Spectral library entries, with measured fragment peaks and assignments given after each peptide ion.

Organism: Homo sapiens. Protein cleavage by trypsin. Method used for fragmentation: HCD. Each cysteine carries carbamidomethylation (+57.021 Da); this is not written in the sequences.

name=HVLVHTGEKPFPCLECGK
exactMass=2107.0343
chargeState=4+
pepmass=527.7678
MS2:
110.072; 100 "immonium H"
129.103; 41 "y1-18"
863.373; 40 "y7"
523.514; 32 "parent-17^4"
683.840; 31
432.191; 30 "y7^2"
523.264; 29 "parent-18^4"
199.181; 28
237.135; 26 "b2"
449.287; 26 "b4"
209.140; 26 "a2"
120.081; 24 "immonium F"
766.320; 20 "y6"
137.117; 20
185.165; 18 "internal VL-28"
678.865; 17
364.165; 17 "y3"
400.561; 17
606.292; 16 "y5"
350.219; 15 "b3"
293.677; 14 "b5^2"
406.564; 11
1107.499; 11 "y9"
136.076; 11
761.854; 11 "y13^2"
627.297; 10
213.160; 10 "internal VL"
493.207; 9 "y4"
217.134; 9
147.113; 9 "y1"
227.176; 8
185.128; 8
332.208; 8 "b3-18"
102.056; 8 "immonium E"
344.201; 8 "b6^2"
258.090; 8 "internal PC"
133.128; 7
492.273; 7 "b9-18^2"
677.356; 6
133.043; 6 "immonium C(cam)"
130.086; 6 "y1-17"
204.135; 6 "y2"
623.342; 6 "b11^2"
562.777; 6
501.285; 6 "b9^2"
115.087; 6
201.124; 6
711.329; 6 "y12^2"
869.500; 6
240.134; 5
432.915; 5
628.336; 5
104.053; 5
416.227; 5
475.195; 5 "y4-18"
438.916; 5
114.128; 5
740.883; 5
554.259; 5
614.339; 5 "b11-18^2"
437.234; 5 "b8^2"
646.872; 5
279.680; 4
609.352; 4
Certainty: 99%